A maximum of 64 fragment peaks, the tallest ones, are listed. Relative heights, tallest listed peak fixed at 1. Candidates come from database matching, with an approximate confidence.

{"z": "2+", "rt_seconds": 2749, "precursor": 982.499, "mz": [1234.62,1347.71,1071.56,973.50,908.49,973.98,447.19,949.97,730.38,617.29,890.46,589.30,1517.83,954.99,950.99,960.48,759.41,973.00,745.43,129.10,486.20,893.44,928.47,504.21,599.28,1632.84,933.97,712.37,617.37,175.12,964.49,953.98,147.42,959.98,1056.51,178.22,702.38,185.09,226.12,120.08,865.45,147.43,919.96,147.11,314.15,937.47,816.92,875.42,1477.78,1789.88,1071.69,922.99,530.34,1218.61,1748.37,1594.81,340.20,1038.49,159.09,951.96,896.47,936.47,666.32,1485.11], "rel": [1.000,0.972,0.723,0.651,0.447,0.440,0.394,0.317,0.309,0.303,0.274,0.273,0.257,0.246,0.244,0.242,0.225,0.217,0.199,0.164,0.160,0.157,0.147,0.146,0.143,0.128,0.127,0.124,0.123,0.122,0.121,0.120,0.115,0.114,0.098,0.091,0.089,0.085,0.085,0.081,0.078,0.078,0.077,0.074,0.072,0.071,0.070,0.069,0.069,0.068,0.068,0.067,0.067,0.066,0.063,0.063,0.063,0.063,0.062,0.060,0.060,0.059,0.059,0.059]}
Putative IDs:
1) PSFDGILYYYQSGGKIR (secure, 99%)
Chemical formula: C92H134N22O26
Calculated mass: 1962.9840 Da
Share of listed intensity explained: 71%
Measured neutral mass: 1962.983 Da
Stretches of unproven order: G13-I16
Annotation: 175.12 (y1 +R), 530.34 (y5), 617.37 (y6 +S), 745.43 (y7 +Q), 908.49 (y8 +Y), 1071.56 (y9 +Y), 1234.62 (y10 +Y), 1347.71 (y11 +L), 1517.83 (y13 +GI), 759.41 (y13++), 1632.84 (y14 +D), 816.92 (y14++), 890.46 (y15++ +F), 933.97 (y16++ +S), 185.09 (b2 +PS), 447.19 (b4 +FD), 504.21 (b5 +G), 617.29 (b6 +I), 730.38 (b7 +L), 893.44 (b8 +Y), 1056.51 (b9 +Y), 1789.88 (b16), 314.15 (b3-H2O), 486.20 (b5-H2O), 599.28 (b6-H2O), 712.37 (b7-H2O), 1038.49 (b9-H2O), 589.30 (a6), 702.38 (a7), 865.45 (a8), 973.50 (precursor-H2O++), 973.98 (precursor-NH3++), 120.08 (immonium F)

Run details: Sample details: run type: standard. Fragmentation: HCD. Sample: chemically synthesised peptides.